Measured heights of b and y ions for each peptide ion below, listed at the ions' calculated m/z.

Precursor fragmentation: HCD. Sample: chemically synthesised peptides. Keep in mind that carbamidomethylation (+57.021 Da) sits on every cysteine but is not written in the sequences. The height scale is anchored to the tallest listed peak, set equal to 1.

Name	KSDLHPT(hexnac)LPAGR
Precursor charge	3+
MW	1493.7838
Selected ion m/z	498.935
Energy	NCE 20
683.852, 1.000 y(11) 2+
581.304, 0.670 b(5)
457.751, 0.600 y(7) 2+
582.822, 0.460 y(9) 2+
331.161, 0.220 b(3)
400.230, 0.130 y(4)
640.336, 0.060 y(10) 2+
513.314, 0.050 y(5)
291.156, 0.030 b(5) 2+
548.288, 0.030 b(8) 2+
914.494, 0.030 y(7)
175.119, 0.020 y(1)
444.245, 0.020 b(4)

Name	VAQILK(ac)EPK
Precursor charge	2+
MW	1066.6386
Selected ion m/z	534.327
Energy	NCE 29
656.398, 1.000 y(5)
769.482, 0.970 y(6)
299.171, 0.630 b(3)
543.314, 0.510 y(4)
897.540, 0.460 y(7)
171.113, 0.400 b(2)
244.166, 0.350 y(2)
968.578, 0.290 y(8)
373.208, 0.180 y(3)
449.274, 0.150 y(7) 2+
412.255, 0.120 b(4)
328.703, 0.110 y(5) 2+
484.792, 0.080 y(8) 2+
525.340, 0.060 b(5)
385.245, 0.030 y(6) 2+
695.445, 0.030 b(6)
147.113, 0.020 y(1)
824.488, 0.020 b(7)

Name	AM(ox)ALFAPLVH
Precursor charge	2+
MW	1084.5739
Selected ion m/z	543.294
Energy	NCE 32
290.117, 1.000 b(3)
465.282, 0.940 y(4)
219.080, 0.850 b(2)
156.077, 0.580 y(1)
867.509, 0.570 y(8)
683.388, 0.510 y(6)
536.319, 0.370 y(5)
255.145, 0.270 y(2)
796.472, 0.260 y(7)
403.201, 0.070 b(4)
368.229, 0.030 y(3)
550.269, 0.030 b(5)
621.307, 0.030 b(6)
507.776, 0.010 y(9) 2+

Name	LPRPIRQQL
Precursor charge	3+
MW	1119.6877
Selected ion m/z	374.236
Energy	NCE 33
504.309, 1.000 y(8) 2+
754.457, 0.300 y(6)
495.304, 0.090 b(8) 2+
367.245, 0.080 b(3)
455.783, 0.050 y(7) 2+
132.102, 0.040 y(1)
431.275, 0.040 b(7) 2+
464.298, 0.040 b(4)
377.732, 0.020 y(6) 2+
544.320, 0.020 y(4)